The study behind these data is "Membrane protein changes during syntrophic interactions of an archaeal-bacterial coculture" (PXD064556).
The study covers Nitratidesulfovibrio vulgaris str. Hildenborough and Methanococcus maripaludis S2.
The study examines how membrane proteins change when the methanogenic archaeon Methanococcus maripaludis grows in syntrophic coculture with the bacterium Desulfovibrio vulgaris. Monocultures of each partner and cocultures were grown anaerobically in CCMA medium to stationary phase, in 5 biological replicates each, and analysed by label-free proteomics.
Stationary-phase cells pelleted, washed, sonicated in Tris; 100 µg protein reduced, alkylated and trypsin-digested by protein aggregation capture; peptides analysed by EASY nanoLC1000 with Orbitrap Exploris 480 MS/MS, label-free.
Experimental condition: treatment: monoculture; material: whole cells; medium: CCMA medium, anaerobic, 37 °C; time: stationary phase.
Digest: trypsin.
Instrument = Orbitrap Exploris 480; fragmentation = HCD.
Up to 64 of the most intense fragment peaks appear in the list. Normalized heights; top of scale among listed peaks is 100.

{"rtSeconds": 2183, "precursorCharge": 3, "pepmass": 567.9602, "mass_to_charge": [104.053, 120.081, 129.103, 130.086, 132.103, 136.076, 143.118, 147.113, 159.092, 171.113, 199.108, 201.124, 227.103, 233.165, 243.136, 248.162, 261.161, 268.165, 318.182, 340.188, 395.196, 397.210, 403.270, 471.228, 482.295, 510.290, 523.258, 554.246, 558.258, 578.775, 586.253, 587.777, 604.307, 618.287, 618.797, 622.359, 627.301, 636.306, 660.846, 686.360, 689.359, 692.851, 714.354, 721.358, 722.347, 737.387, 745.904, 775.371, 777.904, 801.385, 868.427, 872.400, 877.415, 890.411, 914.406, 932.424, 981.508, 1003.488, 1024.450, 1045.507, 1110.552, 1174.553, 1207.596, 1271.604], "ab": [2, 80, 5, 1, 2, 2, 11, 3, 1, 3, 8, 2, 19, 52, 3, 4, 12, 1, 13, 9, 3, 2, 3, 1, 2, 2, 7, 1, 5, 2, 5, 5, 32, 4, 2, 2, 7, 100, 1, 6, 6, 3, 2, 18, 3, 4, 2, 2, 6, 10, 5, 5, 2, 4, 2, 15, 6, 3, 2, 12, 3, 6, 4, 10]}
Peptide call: FLGLPELMDKYM(ox)TK
Reliability: toss-up
Alternative assignments: FLGLPEIMDKYM(ox)TK (toss-up)
The I/L forms fit the peaks equally well.
Observed mass: 1700.859 Da
Explained peaks for the first candidate: y1 +K 147.113; y2 +T 248.162; y3 +M(ox) 395.196; y4 +Y 558.258; y5 +K 686.360; y6 +D 801.385; y7 +M 932.424; y8 +L 1045.507; y8^2 523.258; y9 +E 1174.553; y9^2 587.777; y10 +P 1271.604; y10^2 636.306; y11^2 +L 692.851; y12^2 +G 721.358; y13^2 +L 777.904; b2 +FL 261.161; b3 +G 318.182; y1-H2O 129.103; y1-NH3 130.086; y5-CH4SO 622.359; y6-CH4SO 737.387; y7-CH4SO 868.427; y7-H2O 914.406; y8-CH4SO 981.508; y9-CH4SO 1110.552; y9-H2O^2 578.775; y10-CH4SO^2 604.307; y10-H2O^2 627.301; y11-CH4SO^2 660.846; y12-CH4SO^2 689.359; y13-CH4SO^2 745.904; a2 233.165; int LG-CO 143.118; int LG 171.113; int PE-CO 199.108; int PE 227.103; int EL 243.136; int GLP 268.165; int LPE 340.188; int GLPE 397.210; int PELM 471.228; int PELMD 586.253; int PELMDK 714.354; imm(M) 104.053; imm(F) 120.081; imm(Y) 136.076